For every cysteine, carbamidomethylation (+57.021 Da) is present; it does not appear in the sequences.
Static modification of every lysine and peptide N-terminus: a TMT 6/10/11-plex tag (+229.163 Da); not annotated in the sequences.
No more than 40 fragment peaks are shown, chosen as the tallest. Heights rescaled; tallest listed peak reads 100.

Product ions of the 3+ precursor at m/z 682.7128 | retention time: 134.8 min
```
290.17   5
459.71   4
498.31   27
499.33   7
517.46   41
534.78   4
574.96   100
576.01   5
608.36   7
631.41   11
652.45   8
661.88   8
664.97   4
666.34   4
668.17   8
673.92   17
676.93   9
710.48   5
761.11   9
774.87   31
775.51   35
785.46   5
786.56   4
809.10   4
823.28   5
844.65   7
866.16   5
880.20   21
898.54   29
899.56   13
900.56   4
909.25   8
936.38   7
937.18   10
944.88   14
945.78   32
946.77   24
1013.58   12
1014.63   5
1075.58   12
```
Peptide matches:
- EAMKDDITGEPLIR 99%
Formula: C83[13C]8H154N20[15N]2O28S
Monoisotopic mass: 2045.1233 Da
Error: -3.3 ppm
Share of listed intensity explained: 60%
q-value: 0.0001
Protein match: Adenylate kinase 2, mitochondrial (Ak2, P29410)
Residues: 161-174
Taxon: Rattus norvegicus
Peak assignments: 459.71 = b4^2, 498.31 = y4, 499.33 = y4 13C, 517.46 = b5^2, 574.96 = b6^2, 631.41 = b7^2, 666.34 = y6-H2O, 676.93 = p-H2O^3, 710.48 = b9^2, 774.87 = b10^2, 785.46 = y7, 809.10 = y12^2, 844.65 = y13^2, 880.20 = b12^2, 898.54 = y8, 899.56 = y8 13C, 936.38 = b13^2, 1013.58 = y9, 1014.63 = y9 13C

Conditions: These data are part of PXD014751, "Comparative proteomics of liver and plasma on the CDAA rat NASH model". Origin (species): Rattus norvegicus. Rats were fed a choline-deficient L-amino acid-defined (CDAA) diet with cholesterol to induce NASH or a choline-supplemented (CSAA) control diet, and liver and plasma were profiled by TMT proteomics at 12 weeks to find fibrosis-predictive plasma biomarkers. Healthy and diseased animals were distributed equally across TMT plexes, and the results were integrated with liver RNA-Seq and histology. Experimental condition: strain: Han Wistar (RjHan:WI); time: 12 weeks on diet; diet: CDAA and CSAA animals mixed in one TMT plex. Digestion enzyme: trypsin. Fragmentation: CID; instrument: Orbitrap Fusion Lumos. Fragment tolerance: 0.5 m/z.